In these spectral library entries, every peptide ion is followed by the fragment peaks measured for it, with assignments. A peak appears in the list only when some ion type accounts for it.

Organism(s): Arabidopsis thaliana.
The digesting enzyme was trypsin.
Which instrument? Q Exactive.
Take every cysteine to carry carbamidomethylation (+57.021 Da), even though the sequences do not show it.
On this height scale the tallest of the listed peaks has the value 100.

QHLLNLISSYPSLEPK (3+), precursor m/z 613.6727
<pre>
x=1007.50 | I=46 | id=y9+
x=988.55 | I=5 | id=b9-H2O+
x=833.44 | I=13 | id=y7+
x=832.50 | I=5 | id=b7+
x=719.42 | I=78 | id=b6+
x=702.39 | I=36 | id=b6-NH3+
x=701.40 | I=28 | id=b6-H2O+
x=691.42 | I=5 | id=a6+
x=677.36 | I=5 | id=b12++
x=670.38 | I=100 | id=y6+
x=606.33 | I=35 | id=b5+
x=589.31 | I=28 | id=b5-NH3+
x=588.33 | I=6 | id=b5-H2O+
x=573.33 | I=5 | id=y5+
x=486.29 | I=6 | id=y4+
x=427.22 | I=37 | id=int(PSLE)
x=379.21 | I=6 | id=b3+
x=362.18 | I=13 | id=b3-NH3+
x=355.20 | I=12 | id=y3-H2O+
x=335.69 | I=12 | id=y6++
x=298.18 | I=12 | id=int(PSL)
x=244.17 | I=39 | id=y2+
x=226.15 | I=5 | id=y2-H2O+
x=201.12 | I=12 | id=int(IS)
x=187.11 | I=7 | id=y3++
x=173.13 | I=5 | id=int(IS-CO)
x=147.11 | I=14 | id=y1+
x=136.08 | I=83 | id=immonium Y
x=130.09 | I=5 | id=y1-NH3+
x=129.10 | I=27 | id=y1-H2O+
</pre>
Certainty: near certain, 99%

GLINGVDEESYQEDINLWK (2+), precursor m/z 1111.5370
<pre>
x=1938.90 | I=21 | id=y16+
x=1824.84 | I=24 | id=y15+
x=1668.74 | I=100 | id=y13+
x=1554.74 | I=66 | id=y12+ isotope
x=1553.74 | I=61 | id=y12+
x=1424.68 | I=33 | id=y11+
x=1295.63 | I=73 | id=y10+
x=1208.61 | I=29 | id=y9+
x=1045.53 | I=23 | id=y8+
x=1027.54 | I=25 | id=y8-H2O+
x=917.47 | I=32 | id=y7+
x=788.44 | I=27 | id=y6+
x=673.41 | I=19 | id=y5+
x=560.32 | I=44 | id=y4+
x=537.31 | I=22 | id=b6-NH3+
x=381.21 | I=33 | id=b4-NH3+
x=333.19 | I=33 | id=y2+
x=171.11 | I=12 | id=b2+
x=159.09 | I=30 | id=immonium W
</pre>
Certainty: near certain, 99%

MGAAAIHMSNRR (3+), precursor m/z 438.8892
<pre>
x=592.31 | I=100 | id=y11++
x=583.80 | I=7 | id=y11-NH3++
x=563.80 | I=23 | id=y10++
x=528.28 | I=23 | id=y9++
x=492.76 | I=8 | id=y8++
x=457.24 | I=7 | id=y7++
x=400.70 | I=7 | id=y6++
x=260.11 | I=4 | id=b3+
x=189.07 | I=15 | id=b2+
x=175.12 | I=22 | id=y1+
x=129.07 | I=5 | id=int(GA)
x=110.07 | I=17 | id=immonium H
x=104.05 | I=59 | id=immonium M
x=101.07 | I=5 | id=int(GA-CO)
</pre>
Certainty: near certain, 99%

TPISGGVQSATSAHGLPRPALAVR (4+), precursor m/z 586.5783
<pre>
x=1017.06 | I=9 | id=y21++ isotope
x=1016.56 | I=5 | id=y21++
x=973.03 | I=4 | id=y20++
x=866.48 | I=55 | id=y17++
x=857.97 | I=23 | id=y17-NH3++
x=857.48 | I=9 | id=y17-H2O++
x=809.41 | I=5 | id=b9-H2O+
x=802.46 | I=100 | id=y16++
x=793.95 | I=12 | id=y16-NH3++
x=793.45 | I=10 | id=y16-H2O++
x=758.94 | I=42 | id=y15++
x=723.42 | I=68 | id=y14++
x=678.04 | I=11 | id=y21+++
x=672.90 | I=35 | id=y13++
x=649.03 | I=5 | id=y20+++
x=629.38 | I=20 | id=y12++
x=626.40 | I=6 | id=y6+
x=612.34 | I=11 | id=b7+
x=593.86 | I=22 | id=y11++
x=584.34 | I=4 | id=a7+
x=582.33 | I=4 | id=prec-NH3++++
x=578.33 | I=5 | id=y17+++ isotope
x=577.99 | I=4 | id=y17+++
x=561.57 | I=12 | id=y23++++ isotope
x=561.32 | I=8 | id=y23++++
x=525.33 | I=22 | id=y10++
x=513.27 | I=7 | id=b6+
x=511.29 | I=4 | id=int(PISGGV)
x=495.25 | I=3 | id=b6-H2O+
x=482.62 | I=4 | id=y14+++
x=448.94 | I=4 | id=y13+++
x=440.28 | I=5 | id=y8++
x=399.22 | I=6 | id=b4+
x=396.24 | I=9 | id=y11+++
x=312.19 | I=12 | id=b3+
x=301.15 | I=13 | id=int(SGGV)
x=298.18 | I=3 | id=int(PIS)
x=294.18 | I=4 | id=b3-H2O+
x=228.13 | I=3 | id=int(VQ)
x=211.14 | I=9 | id=int(PI)
x=202.08 | I=11 | id=int(SGG)
x=201.12 | I=4 | id=int(IS)
x=199.11 | I=24 | id=b2+
x=183.15 | I=25 | id=int(PI-CO)
x=175.12 | I=8 | id=y1+
x=171.11 | I=22 | id=a2+
</pre>
Certainty: near certain, 99%

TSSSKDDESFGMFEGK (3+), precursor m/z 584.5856
<pre>
x=919.37 | I=12 | id=b9-H2O+
x=815.38 | I=32 | id=y7+
x=668.30 | I=100 | id=y6+
x=611.29 | I=14 | id=y5+
x=480.24 | I=52 | id=y4+
x=333.18 | I=13 | id=y3+
x=315.17 | I=16 | id=y3-H2O+
x=204.13 | I=59 | id=y2+
x=189.09 | I=41 | id=b2+
x=161.09 | I=62 | id=a2+
x=147.11 | I=16 | id=y1+
x=129.10 | I=89 | id=y1-H2O+
</pre>
Certainty: near certain, 99%

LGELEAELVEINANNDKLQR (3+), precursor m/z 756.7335
<pre>
x=1526.82 | I=7 | id=y13+
x=1413.74 | I=27 | id=y12+
x=1314.67 | I=68 | id=y11+
x=1297.65 | I=15 | id=y11-NH3+
x=1185.63 | I=43 | id=y10+
x=1168.61 | I=8 | id=y10-NH3+
x=1078.05 | I=21 | id=y19++
x=1072.55 | I=92 | id=y9+
x=1055.52 | I=19 | id=y9-NH3+
x=985.02 | I=21 | id=y17++
x=958.51 | I=30 | id=y8+
x=928.48 | I=43 | id=y16++
x=919.48 | I=13 | id=y16-H2O++
x=887.47 | I=27 | id=y7+
x=870.44 | I=7 | id=y7-NH3+
x=863.96 | I=50 | id=y15++
x=855.45 | I=10 | id=b8+
x=828.44 | I=27 | id=y14++
x=819.44 | I=8 | id=y14-H2O++
x=773.42 | I=11 | id=y6+
x=763.92 | I=30 | id=y13++
x=742.36 | I=11 | id=b7+
x=707.37 | I=40 | id=y12++
x=659.39 | I=8 | id=y5+
x=657.84 | I=26 | id=y11++
x=593.32 | I=18 | id=y10++
x=544.35 | I=19 | id=y4+
x=542.28 | I=23 | id=b5+
x=536.78 | I=13 | id=y9++
x=524.27 | I=12 | id=b5-H2O+
x=514.29 | I=12 | id=a5+
x=471.24 | I=7 | id=y8-NH3++
x=443.21 | I=19 | id=int(ELEA)
x=429.20 | I=16 | id=int(GELE)
x=416.26 | I=12 | id=y3+
x=413.24 | I=20 | id=b4+
x=385.24 | I=15 | id=a4+
x=342.20 | I=14 | id=int(ELV)
x=330.13 | I=15 | id=int(EAE)
x=314.17 | I=30 | id=int(LEA)
x=303.18 | I=11 | id=y2+
x=300.15 | I=100 | id=b3+
x=272.16 | I=9 | id=a3+
x=243.13 | I=41 | id=int(EL)
x=229.12 | I=10 | id=int(VE)
x=225.12 | I=8 | id=int(EL-H2O)
x=215.14 | I=24 | id=int(EL-CO)
x=201.09 | I=15 | id=int(EA)
x=187.07 | I=18 | id=int(GE)
x=175.12 | I=13 | id=y1+
x=171.11 | I=44 | id=b2+
</pre>
Certainty: near certain, 99%